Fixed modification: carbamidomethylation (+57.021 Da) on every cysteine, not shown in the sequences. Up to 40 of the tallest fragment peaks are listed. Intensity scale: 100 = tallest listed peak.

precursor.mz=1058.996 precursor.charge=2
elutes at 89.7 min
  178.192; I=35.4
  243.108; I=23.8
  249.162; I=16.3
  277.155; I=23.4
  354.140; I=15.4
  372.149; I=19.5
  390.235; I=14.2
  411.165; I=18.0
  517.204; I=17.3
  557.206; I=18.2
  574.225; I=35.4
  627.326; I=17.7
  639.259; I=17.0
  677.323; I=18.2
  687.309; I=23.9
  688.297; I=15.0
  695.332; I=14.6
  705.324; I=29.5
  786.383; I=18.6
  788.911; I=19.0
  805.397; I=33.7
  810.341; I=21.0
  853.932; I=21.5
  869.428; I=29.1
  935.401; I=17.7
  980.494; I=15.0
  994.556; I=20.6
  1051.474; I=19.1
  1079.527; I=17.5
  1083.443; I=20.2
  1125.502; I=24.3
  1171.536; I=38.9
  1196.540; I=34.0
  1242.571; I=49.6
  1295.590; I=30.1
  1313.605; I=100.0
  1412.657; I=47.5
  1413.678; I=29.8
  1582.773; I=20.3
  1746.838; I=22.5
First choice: EGGQYGLVAACAAGGQGHAMIV, 90%
Molecular formula: C89H141N27O29S2
Theoretical neutral mass: 2115.9830 Da
From protein: Trifunctional enzyme subunit beta, mitochondrial (HADHB, P55084)
Cleavage: one end was not made by the enzyme
Annotation:
y14	1313.605
y13	1242.571
y15	1412.657
y12	1171.536
b6-H2O	574.225
b7	705.324
y9	869.428
b7-H2O	687.309
int. GGQ	243.108
y17	1582.773
b4	372.149
b8-H2O	786.383
a7	677.323
y6	627.326
b20-NH3^2+	935.401
b5-H2O	517.204
b4-H2O	354.140
b7-NH3	688.297

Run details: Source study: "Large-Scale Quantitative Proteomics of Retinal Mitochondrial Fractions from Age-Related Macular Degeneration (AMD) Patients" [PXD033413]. This one is from Homo sapiens. Conditions of this sample: material: retinal pigment epithelium, organelle-enriched fraction; clinical group: early AMD (Minnesota Grading System stage 2). enzyme=trypsin. MS/MS acquired on Orbitrap Fusion Lumos.